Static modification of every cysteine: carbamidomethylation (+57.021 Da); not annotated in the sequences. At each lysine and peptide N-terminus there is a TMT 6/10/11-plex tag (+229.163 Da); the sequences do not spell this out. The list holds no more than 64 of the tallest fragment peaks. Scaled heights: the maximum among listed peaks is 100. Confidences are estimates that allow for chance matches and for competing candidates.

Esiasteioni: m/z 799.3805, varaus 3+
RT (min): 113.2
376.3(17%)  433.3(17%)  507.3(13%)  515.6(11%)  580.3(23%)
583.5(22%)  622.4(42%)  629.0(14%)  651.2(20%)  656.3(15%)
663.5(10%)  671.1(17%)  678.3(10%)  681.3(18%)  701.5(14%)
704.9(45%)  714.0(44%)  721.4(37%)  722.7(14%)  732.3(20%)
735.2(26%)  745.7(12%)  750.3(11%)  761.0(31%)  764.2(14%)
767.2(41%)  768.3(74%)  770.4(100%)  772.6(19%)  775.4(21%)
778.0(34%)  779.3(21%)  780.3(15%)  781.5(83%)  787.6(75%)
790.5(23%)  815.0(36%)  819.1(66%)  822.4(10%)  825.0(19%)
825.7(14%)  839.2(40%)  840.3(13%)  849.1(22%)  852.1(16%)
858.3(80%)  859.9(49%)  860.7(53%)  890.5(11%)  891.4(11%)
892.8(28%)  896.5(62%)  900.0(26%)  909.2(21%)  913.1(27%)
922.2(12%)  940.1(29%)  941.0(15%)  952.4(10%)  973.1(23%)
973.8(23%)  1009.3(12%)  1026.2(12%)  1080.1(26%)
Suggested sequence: TALYDESCSSTLASTFSNGR
Probability correct: 99%
PTMs: only the fixed ones
Theoretical neutral mass: 2395.1165 Da
Precursor mass error: +1.3 ppm
Cleavages seen: 8 of 19
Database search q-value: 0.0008
Species: Homo sapiens
Marked peaks: y4 at 433.3, y5 at 580.3, y6 at 681.3, y7 at 768.3, y8 at 839.2, y9 at 952.4, y16^2 at 859.9, b4 at 678.3, b12^2 at 779.3, b13^2 at 815.0, b14^2 at 858.3, b15^2 at 909.2, b17^2 at 1026.2, y8-NH3 at 822.4, b5-H2O at 775.4, b11-H2O^2 at 714.0, b12-H2O^2 at 770.4, y8 iso1 at 840.3

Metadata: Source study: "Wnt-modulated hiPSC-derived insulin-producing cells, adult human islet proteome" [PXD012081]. The specimen is from Homo sapiens. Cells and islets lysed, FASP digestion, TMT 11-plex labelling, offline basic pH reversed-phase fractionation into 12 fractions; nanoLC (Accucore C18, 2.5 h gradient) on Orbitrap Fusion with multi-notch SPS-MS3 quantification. Digest: trypsin. Setup: Orbitrap Fusion, CID. Expect fragment mass errors of up to 0.5 m/z.